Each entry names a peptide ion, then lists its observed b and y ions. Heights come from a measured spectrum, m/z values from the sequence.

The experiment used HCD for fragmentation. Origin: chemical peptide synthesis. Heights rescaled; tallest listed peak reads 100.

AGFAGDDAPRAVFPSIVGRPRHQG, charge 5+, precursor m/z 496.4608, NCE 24
129.066;19 [b2]
276.134;33 [b3]
340.533;2 [y9^3]
347.171;12 [b4]
401.895;54 [y11^3]
404.220;7 [y7^2]
450.918;6 [y12^3]
453.754;33 [y8^2]
510.297;24 [y9^2]
515.241;13 [b11^2]
553.812;41 [y10^2]
559.653;2 [y15^3]
564.775;11 [b12^2]
592.004;25 [y16^3]
602.339;96 [y11^2]
615.683;20 [y17^3]
628.995;2 [b19^3]
634.247;2 [b7]
654.026;41 [y18^3]
675.873;13 [y12^2]
692.368;29 [y19^3]
711.375;100 [y20^3]
735.054;55 [y21^3]
1128.543;2 [b12]

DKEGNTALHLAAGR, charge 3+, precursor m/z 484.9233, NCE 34
175.119;29 [y1]
232.140;6 [y2]
244.129;16 [b2]
303.178;20 [y3]
312.682;40 [y6^2]
369.224;14 [y7^2]
373.172;13 [b3]
374.215;81 [y4]
404.743;9 [y8^2]
455.267;10 [y9^2]
483.736;6 [b9^2]
487.299;100 [y5]
512.288;5 [y10^2]
540.799;33 [y11^2]
605.320;35 [y12^2]
624.358;95 [y6]
645.284;4 [b6]
716.321;7 [b7]
737.442;39 [y7]
808.479;16 [y8]
829.405;13 [b8]
909.526;8 [y9]
966.464;4 [b9]

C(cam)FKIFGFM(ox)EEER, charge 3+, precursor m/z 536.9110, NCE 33
175.119;29 [y1]
304.162;34 [y2]
308.106;13 [b2]
355.145;11 [y5^2]
428.679;6 [y6^2]
433.204;35 [y3]
436.201;11 [b3]
530.724;2 [y8^2]
549.285;18 [b4]
562.247;100 [y4]
651.313;13 [y10^2]
696.354;9 [b5]
709.282;54 [y5]
753.375;29 [b6]
856.351;2 [y6]
900.444;24 [b7]
913.372;14 [y7]
1060.440;6 [y8]
1173.525;2 [y9]

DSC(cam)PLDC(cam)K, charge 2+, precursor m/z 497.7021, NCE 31
147.113;5 [y1]
203.066;7 [b2]
307.143;37 [y2]
316.657;7 [y5^2]
363.097;8 [b3]
396.673;10 [y6^2]
422.170;22 [y3]
535.254;11 [y4]
632.307;100 [y5]
792.338;11 [y6]

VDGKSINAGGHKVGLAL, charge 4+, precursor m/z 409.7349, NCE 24
132.102;22 [y1]
203.139;9 [y2]
215.103;7 [b2]
244.129;1 [b5^2]
272.124;1 [b3]
300.671;1 [b6^2]
316.223;1 [y3]
346.177;1 [b11^3]
357.693;1 [b7^2]
369.237;2 [y7^2]
373.245;1 [y4]
393.211;1 [b8^2]
397.748;1 [y8^2]
400.219;1 [b4]
426.259;3 [y9^2]
455.605;2 [y14^3]
461.777;4 [y10^2]
472.313;1 [y5]
474.612;30 [y15^3]
478.600;1 [b15^3]
502.279;3 [b16^3]
512.955;100 [y16^3]
518.799;5 [y11^2]
575.341;1 [y12^2]
582.810;1 [b12^2]
600.408;2 [y6]
618.857;11 [y13^2]
660.855;1 [b14^2]
682.904;1 [y14^2]
711.415;1 [y15^2]
714.378;1 [b7]
717.397;1 [b15^2]
737.467;1 [y7]
794.488;1 [y8]
851.510;1 [y9]
922.547;1 [y10]
1036.590;1 [y11]

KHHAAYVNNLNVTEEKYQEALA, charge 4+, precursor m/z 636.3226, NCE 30
203.139;39 [y2]
266.161;15 [b2]
354.682;7 [b6^2]
403.219;5 [y4]
403.220;5 [b3]
404.217;14 [b7^2]
454.574;5 [b12^3]
461.238;14 [b8^2]
474.257;5 [b4]
518.260;89 [b9^2]
545.294;10 [b5]
574.802;66 [b10^2]
631.823;100 [b11^2]
681.357;65 [b12^2]
708.358;15 [b6]
714.024;10 [b18^3]
731.881;13 [b13^2]
796.402;16 [b14^2]
860.924;16 [b15^2]
921.469;8 [b8]
924.971;6 [b16^2]
1006.503;7 [b17^2]
1035.512;10 [b9]
1080.521;7 [y9]

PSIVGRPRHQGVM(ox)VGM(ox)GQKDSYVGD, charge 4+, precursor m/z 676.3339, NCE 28
134.045;61 [y1]
185.092;4 [b2]
191.066;100 [y2]
290.135;13 [y3]
298.176;3 [b3]
477.926;8 [b13^3]
529.956;15 [b15^3]
564.823;4 [b10^2]
578.968;8 [b16^3]
642.868;10 [b12^2]
716.385;17 [b13^2]
721.702;11 [b20^3]
750.713;24 [b21^3]
765.920;9 [b14^2]
794.430;14 [b15^2]
805.067;85 [b22^3]
838.090;55 [b23^3]
857.097;9 [b24^3]
867.948;10 [b16^2]
896.459;7 [b17^2]
960.488;25 [b18^2]
1082.049;5 [b20^2]

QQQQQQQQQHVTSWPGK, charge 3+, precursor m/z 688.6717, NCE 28
147.113;19 [y1]
204.134;11 [y2]
257.124;47 [b2]
301.187;100 [y3]
385.183;27 [b3]
456.240;6 [y8^2]
487.266;11 [y4]
513.242;13 [b4]
520.270;4 [y9^2]
574.298;7 [y5]
584.299;14 [y10^2]
641.300;5 [b5]
648.328;21 [y11^2]
675.346;22 [y6]
695.335;5 [b11^2]
712.357;34 [y12^2]
774.414;14 [y7]
776.387;27 [y13^2]
789.374;6 [b13^2]
840.416;23 [y14^2]
882.414;7 [b14^2]
897.417;7 [b7]
904.445;27 [y15^2]
911.473;15 [y8]
959.451;5 [b16^2]

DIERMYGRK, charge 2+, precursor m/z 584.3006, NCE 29
147.113;81 [y1]
229.118;24 [b2]
470.245;6 [y7^2]
526.787;100 [y8^2]
939.483;9 [y7]
1021.488;17 [b8]

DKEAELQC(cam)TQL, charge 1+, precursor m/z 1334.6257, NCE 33
244.129;39 [b2]
260.160;40 [y2]
361.208;21 [y3]
373.172;56 [b3]
444.209;59 [b4]
521.239;50 [y4]
573.251;100 [b5]
649.297;30 [y5]
686.336;91 [b6]
814.394;78 [b7]
974.425;19 [b8]
1075.472;17 [b9]

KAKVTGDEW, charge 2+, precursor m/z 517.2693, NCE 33
200.139;10 [b2]
205.097;90 [y1]
328.234;10 [b3]
334.140;5 [y2]
350.703;10 [b7^2]
415.224;11 [b8^2]
427.303;11 [b4]
528.350;11 [b5]
585.372;7 [b6]
607.236;7 [y5]
700.399;39 [b7]
706.304;3 [y6]
829.441;100 [b8]
834.399;12 [y7]
905.436;24 [y8]

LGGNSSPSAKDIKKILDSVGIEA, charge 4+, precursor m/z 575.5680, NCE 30
171.113;34 [b2]
219.098;19 [y2]
228.134;7 [b3]
332.182;2 [y3]
342.177;9 [b4]
429.209;5 [b5]
507.746;2 [b11^2]
516.241;4 [b6]
564.288;2 [b12^2]
575.304;5 [y6]
595.344;1 [y17^3]
604.667;2 [b18^3]
637.690;6 [b19^3]
656.697;52 [b20^3]
692.383;3 [b14^2]
694.392;15 [b21^3]
737.406;6 [b22^3]
748.925;6 [b15^2]
800.469;1 [y15^2]
805.467;4 [b16^2]
862.981;4 [b17^2]
892.512;4 [y17^2]
906.497;4 [b18^2]
936.028;4 [y18^2]
956.031;19 [b19^2]
984.542;100 [b20^2]
1014.485;5 [b11]
1041.084;9 [b21^2]

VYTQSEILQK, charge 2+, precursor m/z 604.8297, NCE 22
147.113;13 [y1]
263.139;49 [b2]
275.171;14 [y2]
364.187;12 [b3]
388.255;22 [y3]
423.240;1 [y7^2]
473.764;39 [y8^2]
492.245;4 [b4]
501.340;5 [y4]
555.295;17 [y9^2]
579.277;2 [b5]
630.382;10 [y5]
708.320;4 [b6]
717.414;33 [y6]
821.404;9 [b7]
845.473;20 [y7]
934.488;7 [b8]
946.520;100 [y8]
1109.584;9 [y9]